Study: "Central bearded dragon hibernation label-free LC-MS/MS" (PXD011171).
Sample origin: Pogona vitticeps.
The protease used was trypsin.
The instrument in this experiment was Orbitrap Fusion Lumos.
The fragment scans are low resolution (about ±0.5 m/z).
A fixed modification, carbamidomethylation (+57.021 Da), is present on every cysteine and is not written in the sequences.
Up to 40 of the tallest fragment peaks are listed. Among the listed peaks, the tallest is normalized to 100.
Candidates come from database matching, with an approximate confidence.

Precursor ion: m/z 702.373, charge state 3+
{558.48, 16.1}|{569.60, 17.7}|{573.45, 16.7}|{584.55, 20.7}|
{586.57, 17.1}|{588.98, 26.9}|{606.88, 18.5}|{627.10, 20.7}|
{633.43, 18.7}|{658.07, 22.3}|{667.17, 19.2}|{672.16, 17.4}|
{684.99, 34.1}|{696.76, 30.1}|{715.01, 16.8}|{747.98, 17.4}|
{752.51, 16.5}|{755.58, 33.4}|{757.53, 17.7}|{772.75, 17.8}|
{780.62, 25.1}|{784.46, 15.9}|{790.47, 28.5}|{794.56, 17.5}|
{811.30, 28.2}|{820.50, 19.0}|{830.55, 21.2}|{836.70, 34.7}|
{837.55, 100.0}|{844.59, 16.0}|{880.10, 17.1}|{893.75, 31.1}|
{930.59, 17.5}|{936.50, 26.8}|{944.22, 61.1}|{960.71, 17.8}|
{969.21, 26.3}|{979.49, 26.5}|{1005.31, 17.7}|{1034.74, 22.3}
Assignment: FATLYSTQEKVPLFSAFR (firm)
Modified residues: none
Molecular formula: C100H149N23O27
Theoretical neutral mass: 2104.0993 Da
Backbone bonds with an ion: 9 of 17
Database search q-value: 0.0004
Protein match: Endonuclease domain-containing 1 protein (ENDOD1, A0A6J0UYL4)
Protein positions: 71-88
Observed mass: 2104.097 Da
Order taken from the database: S6-T7, Q8-K10, P12-L13, F14-R18
What each peak is:
{558.48, 16.1} "?"|{569.60, 17.7} "?"|{573.45, 16.7} "?"|{584.55, 20.7} "?"|
{586.57, 17.1} "?"|{588.98, 26.9} "?"|{606.88, 18.5} "?"|{627.10, 20.7} "y5+"|
{633.43, 18.7} "?"|{658.07, 22.3} "?"|{667.17, 19.2} "?"|{672.16, 17.4} "?"|
{684.99, 34.1} "?"|{696.76, 30.1} "precursor-H2O+++"|{715.01, 16.8} "?"|{747.98, 17.4} "?"|
{752.51, 16.5} "?"|{755.58, 33.4} "y13++"|{757.53, 17.7} "?"|{772.75, 17.8} "?"|
{780.62, 25.1} "?"|{784.46, 15.9} "b7+"|{790.47, 28.5} "?"|{794.56, 17.5} "?"|
{811.30, 28.2} "?"|{820.50, 19.0} "?"|{830.55, 21.2} "?"|{836.70, 34.7} "y14++"|
{837.55, 100.0} "y7+"|{844.59, 16.0} "?"|{880.10, 17.1} "?"|{893.75, 31.1} "y15++"|
{930.59, 17.5} "?"|{936.50, 26.8} "y8+"|{944.22, 61.1} "y16++"|{960.71, 17.8} "?"|
{969.21, 26.3} "?"|{979.49, 26.5} "y17++"|{1005.31, 17.7} "?"|{1034.74, 22.3} "?"